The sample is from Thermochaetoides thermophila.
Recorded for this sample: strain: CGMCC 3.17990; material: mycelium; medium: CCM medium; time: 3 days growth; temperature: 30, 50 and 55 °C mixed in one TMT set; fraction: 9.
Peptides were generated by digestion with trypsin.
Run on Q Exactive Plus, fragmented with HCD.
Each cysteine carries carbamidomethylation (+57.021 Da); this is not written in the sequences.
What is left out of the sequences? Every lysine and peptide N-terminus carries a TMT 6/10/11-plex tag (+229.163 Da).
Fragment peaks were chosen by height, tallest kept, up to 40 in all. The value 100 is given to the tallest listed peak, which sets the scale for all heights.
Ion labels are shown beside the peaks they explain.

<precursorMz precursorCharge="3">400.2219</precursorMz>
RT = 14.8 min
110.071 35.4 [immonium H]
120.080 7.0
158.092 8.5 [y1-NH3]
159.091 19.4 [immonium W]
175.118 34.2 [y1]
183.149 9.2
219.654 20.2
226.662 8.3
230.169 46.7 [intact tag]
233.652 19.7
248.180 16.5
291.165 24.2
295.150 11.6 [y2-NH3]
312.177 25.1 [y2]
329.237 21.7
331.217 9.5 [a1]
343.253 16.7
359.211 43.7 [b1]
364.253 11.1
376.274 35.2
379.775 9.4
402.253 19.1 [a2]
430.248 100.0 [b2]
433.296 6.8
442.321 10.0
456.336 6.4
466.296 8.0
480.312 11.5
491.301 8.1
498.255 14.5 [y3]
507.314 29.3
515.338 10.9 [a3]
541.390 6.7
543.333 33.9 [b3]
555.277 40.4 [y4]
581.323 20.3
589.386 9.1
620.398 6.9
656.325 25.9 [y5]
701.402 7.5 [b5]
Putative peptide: EALTGWHR (99%)
PTMs: only the fixed ones
Elemental formula: C51[13C]4H84N15[15N]O14
Calculated monoisotopic mass: 1197.6457 Da
Precursor error: -1.6 ppm
Share of listed intensity explained: 60%
Bonds covered: 7 of 7
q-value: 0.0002
Protein's organism: Chaetomium thermophilum
Precursor neutral mass: 1197.644 Da